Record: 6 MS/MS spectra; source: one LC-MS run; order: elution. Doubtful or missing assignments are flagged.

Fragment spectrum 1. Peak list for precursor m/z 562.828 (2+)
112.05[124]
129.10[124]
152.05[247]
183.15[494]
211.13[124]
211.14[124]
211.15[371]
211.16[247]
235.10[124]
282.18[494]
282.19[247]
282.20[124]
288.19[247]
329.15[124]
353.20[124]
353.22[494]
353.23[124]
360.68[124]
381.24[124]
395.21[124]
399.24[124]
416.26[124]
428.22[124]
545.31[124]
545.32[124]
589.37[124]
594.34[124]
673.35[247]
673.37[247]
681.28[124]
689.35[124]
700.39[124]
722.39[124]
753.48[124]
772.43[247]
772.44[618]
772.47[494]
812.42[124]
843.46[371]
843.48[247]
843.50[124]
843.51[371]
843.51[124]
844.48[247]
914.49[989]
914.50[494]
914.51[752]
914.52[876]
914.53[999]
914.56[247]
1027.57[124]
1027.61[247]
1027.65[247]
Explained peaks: y7+ (772.43); y8+ +A (843.48); y9+ +A (914.51); b2+ +LP (211.15); b3+ +A (282.18); b4+ +A (353.22)
Sequences that fit:
* LPAAIEQAVGR (medium, 65%)

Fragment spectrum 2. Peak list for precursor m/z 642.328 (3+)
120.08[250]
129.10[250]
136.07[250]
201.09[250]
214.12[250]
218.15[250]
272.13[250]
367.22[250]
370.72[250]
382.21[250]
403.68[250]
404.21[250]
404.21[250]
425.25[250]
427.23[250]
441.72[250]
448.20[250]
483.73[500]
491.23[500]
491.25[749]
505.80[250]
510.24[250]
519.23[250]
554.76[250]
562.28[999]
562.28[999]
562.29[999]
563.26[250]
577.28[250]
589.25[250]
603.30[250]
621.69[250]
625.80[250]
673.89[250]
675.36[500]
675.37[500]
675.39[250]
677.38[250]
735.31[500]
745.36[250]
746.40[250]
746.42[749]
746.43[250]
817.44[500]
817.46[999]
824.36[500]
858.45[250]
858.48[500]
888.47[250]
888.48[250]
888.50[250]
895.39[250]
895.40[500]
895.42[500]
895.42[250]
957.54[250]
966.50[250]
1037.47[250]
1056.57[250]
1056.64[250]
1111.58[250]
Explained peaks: y2+ +AK (218.15); y4+ +GE (404.21); y5+ +S (491.25); y6+ +A (562.28); y7+ +L (675.37); y8+ +A (746.40); y9+ +A (817.44); y10+ +A (888.48); b8+ (824.36); b9+ +A (895.39); b9++ (448.20); b10++ +A (483.73); b11+ +A (1037.47); b12++ +A (554.76); b14++ +AA (625.80); b7-H2O+ (735.31); b8-H2O++ (403.68); int. AAA (214.12)
Sequences that fit:
* KTS(+79.97)PSATAAAAAAALASGEAK (low, 60%)
* KTSPS(+79.97)ATAAAAAAALASGEAK (very low, 25%)
* KT(+79.97)SPSATAAAAAAALASGEAK (very low, 15%)

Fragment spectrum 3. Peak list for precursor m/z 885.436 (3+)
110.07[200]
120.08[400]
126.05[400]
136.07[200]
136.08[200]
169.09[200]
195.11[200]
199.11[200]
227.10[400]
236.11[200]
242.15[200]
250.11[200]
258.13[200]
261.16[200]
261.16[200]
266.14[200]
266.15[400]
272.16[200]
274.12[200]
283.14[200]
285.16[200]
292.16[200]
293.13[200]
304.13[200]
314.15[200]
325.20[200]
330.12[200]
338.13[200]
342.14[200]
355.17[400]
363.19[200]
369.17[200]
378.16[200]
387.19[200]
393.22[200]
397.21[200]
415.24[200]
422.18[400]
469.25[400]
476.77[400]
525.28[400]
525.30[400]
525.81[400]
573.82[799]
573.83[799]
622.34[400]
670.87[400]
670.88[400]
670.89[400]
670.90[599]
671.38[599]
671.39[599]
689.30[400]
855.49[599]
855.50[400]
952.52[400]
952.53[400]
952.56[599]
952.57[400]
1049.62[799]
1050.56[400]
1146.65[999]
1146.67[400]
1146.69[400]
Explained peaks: y3+ +GGK (261.16); y8+ (855.49); y9+ +P (952.52); y9++ (476.77); y10++ +P (525.30); y11+ +P (1146.65); y11++ (573.82); y12++ +P (622.34); y13++ +P (670.87); y21-NH3++ (1050.56); int. PPA (266.15)
Sequences that fit:
* DAPSS(+79.97)PTSPEPPAPPPPPPTPLWGGK (very low, 35%)
* DAPSSPTS(+79.97)PEPPAPPPPPPTPLWGGK (very low, 35%)
* DAPS(+79.97)SPTSPEPPAPPPPPPTPLWGGK (very low, 10%)
* DAPSSPT(+79.97)SPEPPAPPPPPPTPLWGGK (very low, 10%)

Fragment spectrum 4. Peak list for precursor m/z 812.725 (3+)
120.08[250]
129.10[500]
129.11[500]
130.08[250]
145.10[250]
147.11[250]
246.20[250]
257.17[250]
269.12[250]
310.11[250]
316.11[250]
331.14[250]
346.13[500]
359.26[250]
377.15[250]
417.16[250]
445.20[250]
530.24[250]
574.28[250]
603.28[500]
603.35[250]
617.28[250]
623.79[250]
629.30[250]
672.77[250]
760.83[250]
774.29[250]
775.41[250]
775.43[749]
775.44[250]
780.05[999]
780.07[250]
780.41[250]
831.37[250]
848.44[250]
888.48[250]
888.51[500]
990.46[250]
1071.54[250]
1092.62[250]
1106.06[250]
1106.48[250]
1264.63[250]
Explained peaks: y1+ +K (147.11); y5+ (603.35); y7+ +TA (775.41); y8+ +I (888.51); y12+ (1264.63); b11++ (672.77); b14++ +GFI (831.37); b5-H3PO4+ (603.28); b11-H3PO4++ (623.79); b18-H3PO4++ (990.46); parent-H3PO4+++ (780.05); int. AED (316.11); int. GDGF (377.15); imm. F (120.08)
Sequences that fit:
* KS(+79.97)FEELDKDGDGFITAEDLVK (fairly high, 90%)
Calculated mass: 2435.1145 Da

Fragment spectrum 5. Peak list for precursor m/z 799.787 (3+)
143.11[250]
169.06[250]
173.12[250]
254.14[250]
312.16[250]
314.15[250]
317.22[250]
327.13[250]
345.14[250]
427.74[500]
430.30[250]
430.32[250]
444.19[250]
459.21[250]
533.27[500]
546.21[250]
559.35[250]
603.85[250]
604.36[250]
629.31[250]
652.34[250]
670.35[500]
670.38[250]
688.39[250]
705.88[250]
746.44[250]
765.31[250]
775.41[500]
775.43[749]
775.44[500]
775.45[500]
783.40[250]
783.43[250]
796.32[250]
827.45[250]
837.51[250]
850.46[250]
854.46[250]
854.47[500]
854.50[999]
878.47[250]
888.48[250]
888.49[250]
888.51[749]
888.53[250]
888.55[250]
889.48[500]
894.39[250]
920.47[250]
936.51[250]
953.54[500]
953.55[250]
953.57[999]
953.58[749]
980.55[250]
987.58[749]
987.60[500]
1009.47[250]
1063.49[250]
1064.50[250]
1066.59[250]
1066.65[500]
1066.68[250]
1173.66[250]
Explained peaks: y3+ +GLK (317.22); y4+ +L (430.30); y5+ +E (559.35); y6+ +E (688.39); y7+ +S (775.41); y8+ +I (888.49); y9+ +V (987.58); b6+ (670.35); b7+ +I (783.43); b8+ +A (854.47); b8++ (427.74); b9+ +V (953.54); b14++ (705.88); y6-H2O+ (670.38); b6-H2O+ (652.34); b9-NH3+ (936.51); b12-H2O++ (603.85); int. ISEE (459.21); b12-H2O++ isotope (604.36)
Sequences that fit:
* KANLQDIAVLTGGEVISEELGLK (high, 99%)
Calculated mass: 2396.3163 Da

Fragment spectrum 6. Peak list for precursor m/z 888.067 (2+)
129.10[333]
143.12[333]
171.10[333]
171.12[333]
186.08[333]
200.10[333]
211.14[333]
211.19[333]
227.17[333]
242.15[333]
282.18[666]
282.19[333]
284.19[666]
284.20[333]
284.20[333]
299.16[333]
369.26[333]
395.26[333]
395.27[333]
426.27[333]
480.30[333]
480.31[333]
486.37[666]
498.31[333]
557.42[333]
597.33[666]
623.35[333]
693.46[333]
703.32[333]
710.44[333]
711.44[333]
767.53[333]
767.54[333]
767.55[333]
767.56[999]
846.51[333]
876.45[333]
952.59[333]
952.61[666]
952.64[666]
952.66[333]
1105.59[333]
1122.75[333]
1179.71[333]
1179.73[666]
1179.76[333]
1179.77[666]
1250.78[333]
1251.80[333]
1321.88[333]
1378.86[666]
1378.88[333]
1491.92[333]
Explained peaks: y4+ (486.37); y7+ +PLA (767.54); y9+ +GQ (952.61); y12+ +GGI (1179.73); y13+ +A (1250.78); y15+ +GA (1378.86); y16+ +L (1491.92); b3+ +VAL (284.20); y1-H2O+ (129.10); a2+ (143.12); int. LGA (242.15); int. PLA (282.18); int. PLAL (395.26); y13+ isotope (1251.80)
Sequences that fit:
* VALLGAAGGIGQPLALLLK (fairly high, 90%)
Calculated mass: 1774.1080 Da

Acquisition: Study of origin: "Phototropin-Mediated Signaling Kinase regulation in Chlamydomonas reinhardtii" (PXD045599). The sample originates from Chlamydomonas reinhardtii. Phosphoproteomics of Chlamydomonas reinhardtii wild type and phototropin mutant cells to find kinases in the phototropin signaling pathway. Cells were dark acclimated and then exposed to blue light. enzyme=trypsin. Mass spectrometer: TripleTOF 5600.